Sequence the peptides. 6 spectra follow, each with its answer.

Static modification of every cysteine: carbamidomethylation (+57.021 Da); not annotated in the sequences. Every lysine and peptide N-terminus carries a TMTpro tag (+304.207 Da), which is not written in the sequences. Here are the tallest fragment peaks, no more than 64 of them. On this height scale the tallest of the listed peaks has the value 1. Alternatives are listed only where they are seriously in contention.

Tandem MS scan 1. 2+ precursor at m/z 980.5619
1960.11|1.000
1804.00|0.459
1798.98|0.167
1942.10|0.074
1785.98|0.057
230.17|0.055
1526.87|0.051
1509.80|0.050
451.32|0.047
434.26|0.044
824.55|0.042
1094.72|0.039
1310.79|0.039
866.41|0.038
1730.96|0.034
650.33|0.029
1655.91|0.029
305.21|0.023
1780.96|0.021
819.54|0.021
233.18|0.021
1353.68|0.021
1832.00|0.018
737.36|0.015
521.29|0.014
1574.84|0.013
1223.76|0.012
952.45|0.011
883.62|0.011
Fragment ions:
451.32 y1
883.62 y2
1094.72 y4
1223.76 y5
1310.79 y6
1526.87 y8
434.26 b1
521.29 b2
650.33 b3
737.36 b4
866.41 b5
1509.80 b8
1960.11 precursor
305.21 intact tag
Possible sequences:
- ESESENPKK (0.99)

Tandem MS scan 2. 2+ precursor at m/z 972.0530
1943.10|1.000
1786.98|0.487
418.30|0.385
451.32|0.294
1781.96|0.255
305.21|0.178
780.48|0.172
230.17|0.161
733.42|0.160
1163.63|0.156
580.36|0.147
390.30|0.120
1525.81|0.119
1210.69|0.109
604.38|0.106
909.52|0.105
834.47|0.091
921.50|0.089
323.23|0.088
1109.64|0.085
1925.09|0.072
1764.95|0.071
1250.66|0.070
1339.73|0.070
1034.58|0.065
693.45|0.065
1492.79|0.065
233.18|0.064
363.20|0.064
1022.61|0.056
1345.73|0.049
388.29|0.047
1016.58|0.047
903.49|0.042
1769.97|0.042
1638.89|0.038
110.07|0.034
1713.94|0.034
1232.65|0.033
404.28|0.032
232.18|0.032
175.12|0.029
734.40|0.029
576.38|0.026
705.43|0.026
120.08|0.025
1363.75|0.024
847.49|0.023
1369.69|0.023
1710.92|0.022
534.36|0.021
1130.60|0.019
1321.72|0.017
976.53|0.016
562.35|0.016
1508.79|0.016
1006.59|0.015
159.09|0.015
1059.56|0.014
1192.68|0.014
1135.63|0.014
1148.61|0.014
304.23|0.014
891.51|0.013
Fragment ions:
451.32 y1
580.36 y2
693.45 y3
780.48 y4
909.52 y5
1022.61 y6
1109.64 y7
1210.69 y8
1339.73 y9
1525.81 y10
418.30 b1
604.38 b2
733.42 b3
834.47 b4
921.50 b5
1034.58 b6
1163.63 b7
1250.66 b8
1363.75 b9
1492.79 b10
562.35 y2-H2O
891.51 y5-H2O
1192.68 y8-H2O
1321.72 y9-H2O
1508.79 y10-NH3
903.49 b5-H2O
1016.58 b6-H2O
1232.65 b8-H2O
1345.73 b9-H2O
390.30 a1
576.38 a2
705.43 a3
1006.59 a6
1135.63 a7
1943.10 precursor
159.09 immonium W
305.21 intact tag
Possible sequences:
- LWETSLESLEK (0.99)

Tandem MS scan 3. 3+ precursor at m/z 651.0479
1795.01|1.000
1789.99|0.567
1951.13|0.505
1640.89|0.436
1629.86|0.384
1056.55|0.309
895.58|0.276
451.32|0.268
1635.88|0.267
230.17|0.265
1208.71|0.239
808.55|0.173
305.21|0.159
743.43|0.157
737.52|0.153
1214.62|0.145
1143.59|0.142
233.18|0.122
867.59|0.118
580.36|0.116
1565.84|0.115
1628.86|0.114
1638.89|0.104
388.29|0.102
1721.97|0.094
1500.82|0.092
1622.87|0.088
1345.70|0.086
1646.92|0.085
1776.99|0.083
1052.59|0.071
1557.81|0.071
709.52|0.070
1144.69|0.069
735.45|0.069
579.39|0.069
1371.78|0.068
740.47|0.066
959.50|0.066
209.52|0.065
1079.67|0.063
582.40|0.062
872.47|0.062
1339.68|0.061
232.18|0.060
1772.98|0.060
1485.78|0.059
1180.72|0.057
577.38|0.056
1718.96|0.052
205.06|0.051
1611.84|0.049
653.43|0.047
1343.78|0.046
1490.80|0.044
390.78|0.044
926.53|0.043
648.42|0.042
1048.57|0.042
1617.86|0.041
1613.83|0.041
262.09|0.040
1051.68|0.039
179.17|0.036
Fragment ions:
451.32 y1
580.36 y2
743.43 y3
872.47 y4
959.50 y5
1056.55 y6
1143.59 y7
1214.62 y8
737.52 b1
808.55 b2
895.58 b3
1079.67 b5
1208.71 b6
1371.78 b7
1500.82 b8
709.52 a1
867.59 a3
1051.68 a5
1180.72 a6
1343.78 a7
1951.13 precursor
305.21 intact tag
Possible sequences:
- KASPSEYEK (0.99)

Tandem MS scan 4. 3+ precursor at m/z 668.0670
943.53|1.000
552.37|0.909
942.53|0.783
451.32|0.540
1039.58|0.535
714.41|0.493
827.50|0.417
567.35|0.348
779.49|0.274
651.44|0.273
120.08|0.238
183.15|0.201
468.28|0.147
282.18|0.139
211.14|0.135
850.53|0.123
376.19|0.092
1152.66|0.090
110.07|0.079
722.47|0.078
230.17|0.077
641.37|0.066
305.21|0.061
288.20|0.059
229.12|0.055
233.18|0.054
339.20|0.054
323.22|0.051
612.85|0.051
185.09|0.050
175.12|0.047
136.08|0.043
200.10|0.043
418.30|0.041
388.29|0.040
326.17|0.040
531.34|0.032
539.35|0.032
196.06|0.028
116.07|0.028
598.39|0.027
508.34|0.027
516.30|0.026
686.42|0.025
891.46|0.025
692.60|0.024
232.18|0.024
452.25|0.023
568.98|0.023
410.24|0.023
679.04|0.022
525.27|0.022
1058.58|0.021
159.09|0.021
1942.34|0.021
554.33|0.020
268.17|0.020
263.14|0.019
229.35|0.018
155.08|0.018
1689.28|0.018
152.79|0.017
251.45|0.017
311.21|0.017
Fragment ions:
451.32 y1
552.37 y2
651.44 y3
722.47 y4
779.49 y5
850.53 y6
468.28 b1
567.35 b2
714.41 b3
827.50 b4
942.53 b5
1039.58 b6
1152.66 b7
539.35 a2
686.42 a3
183.15 int(PL-CO)
200.10 int(AGA)
211.14 int(PL)
229.12 int(LD)
282.18 int(PLA)
326.17 int(LDP)
339.20 int(PLAG)
376.19 int(FLD)
410.24 int(PLAGA)
120.08 immonium F
136.08 immonium Y
305.21 intact tag
Possible sequences:
- YVFLDPLAGAVTK (0.99)

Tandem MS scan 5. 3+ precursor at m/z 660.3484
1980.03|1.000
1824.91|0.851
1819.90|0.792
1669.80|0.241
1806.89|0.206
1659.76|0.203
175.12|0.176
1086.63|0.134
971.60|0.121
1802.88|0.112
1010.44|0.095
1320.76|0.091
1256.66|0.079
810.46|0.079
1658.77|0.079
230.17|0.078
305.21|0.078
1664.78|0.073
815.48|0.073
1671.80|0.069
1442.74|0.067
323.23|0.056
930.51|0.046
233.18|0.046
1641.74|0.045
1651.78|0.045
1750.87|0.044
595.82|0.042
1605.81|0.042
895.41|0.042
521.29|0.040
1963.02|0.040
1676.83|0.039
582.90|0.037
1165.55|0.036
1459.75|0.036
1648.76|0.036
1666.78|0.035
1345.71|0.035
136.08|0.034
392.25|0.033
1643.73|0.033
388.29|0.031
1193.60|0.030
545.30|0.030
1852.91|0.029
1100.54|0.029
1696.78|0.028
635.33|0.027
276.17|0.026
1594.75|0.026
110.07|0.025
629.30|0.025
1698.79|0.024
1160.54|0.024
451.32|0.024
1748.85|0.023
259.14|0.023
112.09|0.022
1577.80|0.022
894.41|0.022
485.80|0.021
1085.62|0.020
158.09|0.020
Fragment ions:
175.12 y1
276.17 y2
485.80 y5 2+
1085.62 y6
392.25 b1
521.29 b2
635.33 b3
894.41 b6
158.09 y1-NH3
259.14 y2-NH3
112.09 immonium R-NH3
136.08 immonium Y
305.21 intact tag
Possible sequences:
- SENGSDDKYVTR (0.90)

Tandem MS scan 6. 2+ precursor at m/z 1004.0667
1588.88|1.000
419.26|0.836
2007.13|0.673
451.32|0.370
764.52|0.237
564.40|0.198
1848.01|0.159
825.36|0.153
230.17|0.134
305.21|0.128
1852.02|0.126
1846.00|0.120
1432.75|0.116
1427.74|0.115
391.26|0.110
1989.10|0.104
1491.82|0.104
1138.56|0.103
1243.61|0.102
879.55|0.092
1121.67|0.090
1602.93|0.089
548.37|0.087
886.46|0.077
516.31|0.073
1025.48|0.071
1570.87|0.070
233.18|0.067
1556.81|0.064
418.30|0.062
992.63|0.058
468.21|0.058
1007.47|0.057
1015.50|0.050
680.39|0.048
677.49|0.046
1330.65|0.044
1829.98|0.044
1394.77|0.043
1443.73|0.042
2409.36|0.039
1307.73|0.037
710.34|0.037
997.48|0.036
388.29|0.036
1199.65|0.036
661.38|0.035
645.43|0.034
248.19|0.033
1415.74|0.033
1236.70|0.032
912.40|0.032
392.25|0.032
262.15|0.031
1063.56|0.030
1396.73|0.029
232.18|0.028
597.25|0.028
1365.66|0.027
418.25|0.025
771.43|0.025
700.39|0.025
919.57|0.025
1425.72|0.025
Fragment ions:
451.32 y1
564.40 y2
677.49 y3
764.52 y4
879.55 y5
992.63 y6
1121.67 y7
1236.70 y8
1307.73 y9
1394.77 y10
1491.82 y11
1588.88 y12
419.26 b1
516.31 b2
700.39 b4
771.43 b5
886.46 b6
1015.50 b7
1243.61 b9
1330.65 b10
1443.73 b11
1556.81 b12
1570.87 y12-H2O
997.48 b7-H2O
1425.72 b11-H2O
391.26 a1
1415.74 a11
2007.13 precursor
468.21 int(PPSAD)
597.25 int(PPSADE)
305.21 intact tag
Possible sequences:
- NPPSADELDSIIK (0.99)

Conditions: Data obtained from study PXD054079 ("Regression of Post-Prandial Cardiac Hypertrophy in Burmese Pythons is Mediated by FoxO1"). The sample was taken from Python bivittatus. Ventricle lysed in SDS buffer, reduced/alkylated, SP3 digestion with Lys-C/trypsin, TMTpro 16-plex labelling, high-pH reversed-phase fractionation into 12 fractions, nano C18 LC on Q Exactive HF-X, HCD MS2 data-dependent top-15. Proteins were cut into peptides with trypsin. The instrument in this experiment was Q Exactive HF-X. Peaks come from MaxQuant's processed lists, in which most multiply charged fragments are given as 1+.